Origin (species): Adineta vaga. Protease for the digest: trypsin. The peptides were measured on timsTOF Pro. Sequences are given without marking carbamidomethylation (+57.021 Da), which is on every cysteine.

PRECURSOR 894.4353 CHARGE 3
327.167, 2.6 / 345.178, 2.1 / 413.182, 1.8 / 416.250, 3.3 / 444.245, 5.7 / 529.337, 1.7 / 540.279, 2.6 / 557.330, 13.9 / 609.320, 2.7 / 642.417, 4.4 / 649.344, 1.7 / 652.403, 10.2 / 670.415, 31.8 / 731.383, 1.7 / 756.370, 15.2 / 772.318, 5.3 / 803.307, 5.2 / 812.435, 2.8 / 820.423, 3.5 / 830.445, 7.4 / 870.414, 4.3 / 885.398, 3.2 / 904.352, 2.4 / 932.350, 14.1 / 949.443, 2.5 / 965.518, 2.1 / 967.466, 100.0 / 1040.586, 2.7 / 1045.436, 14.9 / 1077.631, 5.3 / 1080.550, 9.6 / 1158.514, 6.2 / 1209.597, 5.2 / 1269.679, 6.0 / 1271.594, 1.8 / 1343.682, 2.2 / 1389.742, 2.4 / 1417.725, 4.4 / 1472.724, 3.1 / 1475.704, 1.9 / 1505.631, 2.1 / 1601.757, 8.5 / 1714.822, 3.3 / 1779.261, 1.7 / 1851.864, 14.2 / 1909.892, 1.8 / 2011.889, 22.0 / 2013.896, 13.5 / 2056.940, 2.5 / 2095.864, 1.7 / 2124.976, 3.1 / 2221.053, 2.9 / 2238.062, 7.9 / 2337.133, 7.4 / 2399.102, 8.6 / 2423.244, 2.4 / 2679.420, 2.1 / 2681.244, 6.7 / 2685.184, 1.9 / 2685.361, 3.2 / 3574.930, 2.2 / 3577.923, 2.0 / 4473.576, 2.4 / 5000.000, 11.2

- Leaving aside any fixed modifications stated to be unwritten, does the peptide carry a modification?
  No modification to report.

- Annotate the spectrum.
  327.17: b_4-H2O; 345.18: b_4; 413.18: y_3; 416.25: a_5; 444.25: b_5; 529.34: a_6; 557.33: b_6; 609.32: int(PFVQH); 642.42: a_7; 652.40: b_7-H2O; 670.42: b_7; 756.37: y_6; 812.44: b_8-H2O; 830.45: b_8; 870.41: y_7; 967.47: y_8; 1040.59: b_10; 1080.55: y_9; 1209.60: y_10; 1343.68: b_13; 1472.72: b_14; 1601.76: b_15; 1851.86: y_16; 2011.89: y_17; 2124.98: y_18; 2221.05: y_19-NH3; 2238.06: y_19; 2337.13: y_20

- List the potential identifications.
  1. GTSVVLICPLDGMEEIPNPFVQHE (confidence 0.99)

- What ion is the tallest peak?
  The peak at m/z 967.466 belongs to y_8, i.e. the last 8 residues (PNPFVQHE), charge 1+.